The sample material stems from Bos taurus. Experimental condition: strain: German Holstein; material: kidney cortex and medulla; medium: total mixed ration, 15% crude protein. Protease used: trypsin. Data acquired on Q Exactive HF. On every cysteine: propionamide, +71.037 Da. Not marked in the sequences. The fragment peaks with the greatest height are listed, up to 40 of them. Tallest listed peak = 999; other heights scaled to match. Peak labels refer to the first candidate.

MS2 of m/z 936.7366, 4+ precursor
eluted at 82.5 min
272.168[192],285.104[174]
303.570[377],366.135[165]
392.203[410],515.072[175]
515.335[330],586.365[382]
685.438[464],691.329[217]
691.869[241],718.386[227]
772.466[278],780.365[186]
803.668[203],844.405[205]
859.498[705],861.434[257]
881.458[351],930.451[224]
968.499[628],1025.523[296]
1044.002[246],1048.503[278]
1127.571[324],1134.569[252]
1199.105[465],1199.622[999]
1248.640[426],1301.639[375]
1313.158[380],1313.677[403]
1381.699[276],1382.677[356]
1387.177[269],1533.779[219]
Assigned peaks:
y4	515.34
y5	586.37
y6	685.44
y7	772.47
y8	859.50
b22²⁺	1199.11
precursor³⁺	1248.64
b24²⁺	1313.16
Best candidate: ELATLQQQSPEHSLTHPELSVAVEM(ox)LSSVALINR
Conf.: 0.60
Other possibilities: -
Precursor neutral mass: 3742.917 Da